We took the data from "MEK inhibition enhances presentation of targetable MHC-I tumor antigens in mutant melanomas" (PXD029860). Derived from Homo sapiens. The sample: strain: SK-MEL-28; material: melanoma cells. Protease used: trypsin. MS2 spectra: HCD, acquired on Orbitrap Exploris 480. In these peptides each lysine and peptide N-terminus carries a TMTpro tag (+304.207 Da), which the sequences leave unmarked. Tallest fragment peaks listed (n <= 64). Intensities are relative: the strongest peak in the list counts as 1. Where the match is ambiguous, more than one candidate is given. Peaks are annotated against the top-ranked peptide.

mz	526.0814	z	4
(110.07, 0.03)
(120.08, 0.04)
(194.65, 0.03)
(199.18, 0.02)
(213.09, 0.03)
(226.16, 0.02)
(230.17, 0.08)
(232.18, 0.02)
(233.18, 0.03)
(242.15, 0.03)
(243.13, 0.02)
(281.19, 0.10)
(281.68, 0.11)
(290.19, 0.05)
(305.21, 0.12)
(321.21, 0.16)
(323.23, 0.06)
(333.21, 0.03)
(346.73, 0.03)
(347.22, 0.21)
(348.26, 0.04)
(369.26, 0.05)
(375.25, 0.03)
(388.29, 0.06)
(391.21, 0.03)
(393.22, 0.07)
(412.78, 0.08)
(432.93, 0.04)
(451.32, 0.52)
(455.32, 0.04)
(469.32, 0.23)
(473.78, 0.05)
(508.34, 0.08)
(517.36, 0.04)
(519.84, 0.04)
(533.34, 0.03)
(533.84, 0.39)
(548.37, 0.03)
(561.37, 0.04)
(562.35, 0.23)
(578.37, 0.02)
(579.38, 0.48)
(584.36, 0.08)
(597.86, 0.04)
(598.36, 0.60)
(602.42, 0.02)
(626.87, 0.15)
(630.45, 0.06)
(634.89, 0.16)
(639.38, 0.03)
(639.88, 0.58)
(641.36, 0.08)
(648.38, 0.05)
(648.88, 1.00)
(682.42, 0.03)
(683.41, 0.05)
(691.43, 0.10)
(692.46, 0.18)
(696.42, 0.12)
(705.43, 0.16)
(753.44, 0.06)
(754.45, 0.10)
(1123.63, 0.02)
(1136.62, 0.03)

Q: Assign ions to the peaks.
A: 648.88 is b6++, 598.36 is b5++, 639.88 is b6-H2O++, 451.32 is y1+, 579.38 is y2+, 533.84 is b4++, 469.32 is b3++, 562.35 is y2-NH3+, 692.46 is y3+, 705.43 is b7++, 305.21 is whole tag, 696.42 is b7-H2O++, 281.68 is y2-NH3++, 412.78 is b2++, 290.19 is y2++, 369.26 is b1++, 561.37 is y2-H2O+, 346.73 is y3++, 242.15 is int IQ, 639.38 is y8++, 243.13 is int LE, 226.16 is y1++

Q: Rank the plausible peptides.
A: KSLEETIIQK (confident, 99%)

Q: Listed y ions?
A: y1, y2, y3 and y8.